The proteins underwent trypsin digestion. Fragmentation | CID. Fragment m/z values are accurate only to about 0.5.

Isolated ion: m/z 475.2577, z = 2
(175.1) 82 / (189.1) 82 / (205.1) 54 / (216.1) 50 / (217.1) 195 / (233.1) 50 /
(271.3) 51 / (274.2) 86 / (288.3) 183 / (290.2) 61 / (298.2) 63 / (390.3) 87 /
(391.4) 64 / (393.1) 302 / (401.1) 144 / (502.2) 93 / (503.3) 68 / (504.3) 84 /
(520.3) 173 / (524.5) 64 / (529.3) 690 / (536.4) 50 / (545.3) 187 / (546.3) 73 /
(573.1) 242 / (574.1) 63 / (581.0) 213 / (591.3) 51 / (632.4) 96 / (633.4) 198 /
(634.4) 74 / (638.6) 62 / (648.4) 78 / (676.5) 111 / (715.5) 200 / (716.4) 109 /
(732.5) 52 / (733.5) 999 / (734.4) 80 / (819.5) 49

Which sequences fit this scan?
SEGFVAAIR (confident, 99%)

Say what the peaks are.
y1 175.1, a2 189.1, b2 217.1, y2-NH3 271.3, b3 274.2, y2 288.3, b5-H2O 502.2, b5 520.3, y5 529.3, b6 591.3, y6 676.5, y7-H2O 715.5, y7 733.5, y7 iso1 734.4

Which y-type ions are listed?
y1, y2, y5, y6 and y7.

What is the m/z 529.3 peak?
The signal at m/z 529.3 is annotated y5: the last 5 residues (VAAIR), charge 1+.